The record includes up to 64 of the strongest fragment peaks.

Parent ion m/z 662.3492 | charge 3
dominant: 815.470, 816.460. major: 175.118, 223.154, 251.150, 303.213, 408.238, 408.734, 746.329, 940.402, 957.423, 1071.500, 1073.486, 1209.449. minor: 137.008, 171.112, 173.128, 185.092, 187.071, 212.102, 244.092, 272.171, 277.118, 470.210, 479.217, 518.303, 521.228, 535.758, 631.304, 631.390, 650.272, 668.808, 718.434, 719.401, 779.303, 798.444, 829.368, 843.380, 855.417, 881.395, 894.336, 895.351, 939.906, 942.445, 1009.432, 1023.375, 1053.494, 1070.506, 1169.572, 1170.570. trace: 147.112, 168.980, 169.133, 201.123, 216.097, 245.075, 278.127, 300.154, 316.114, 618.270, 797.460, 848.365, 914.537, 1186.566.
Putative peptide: GASGTKEDPNLVPSITNKR picked at isotope +1 - 0.85
Mods: none
Fragment matches:
- 175.118: y1
- 303.213: y2
- 518.303: y4
- 631.390: y5
- 815.470: y7
- 408.238: y7 2+
- 914.537: y8
- 216.097: b3
- 631.304: b7
- 746.329: b8
- 843.380: b9
- 957.423: b10
- 479.217: b10 2+
- 1070.506: b11
- 535.758: b11 2+
- 1169.572: b12
- 797.460: y7-H2O
- 798.444: y7-NH3
- 940.402: b10-NH3
- 470.210: b10-H2O 2+
- 173.128: int. SI-CO
- 185.092: int. PS
- 201.123: int. SI
- 212.102: int. PN
- 245.075: int. ED
- 1071.500: b11 isotope
- 1170.570: b12 isotope

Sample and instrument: Species in the dataset: Macaca mulatta and Rattus norvegicus. Conditions of this sample: material: dorsolateral prefrontal cortex; time: 15.5 years of age; age group: young; extract: heat-stable fraction, total lysate (unenriched). The peptides come from proteins digested with trypsin. Tandem mass spectra were obtained on Q Exactive.